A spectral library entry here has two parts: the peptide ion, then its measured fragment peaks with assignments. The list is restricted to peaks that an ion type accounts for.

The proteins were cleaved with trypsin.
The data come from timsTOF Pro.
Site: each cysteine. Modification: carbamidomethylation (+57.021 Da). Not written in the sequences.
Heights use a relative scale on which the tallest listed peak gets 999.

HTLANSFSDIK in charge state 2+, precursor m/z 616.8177
'239.1117','285' [b2];
'375.2223','187' [y3];
'423.2341','283' [b4];
'437.1678','166' [SFSD internal];
'519.2693','179' [b5-H2O];
'537.2751','299' [b5];
'624.3089','378' [b6];
'753.3592','353' [b7-H2O];
'810.4031','220' [y7];
'881.4355','646' [y8];
'973.4341','691' [b9];
'1095.5693','395' [y10];
'1232.6255','999' [precursor]
Match confidence: confident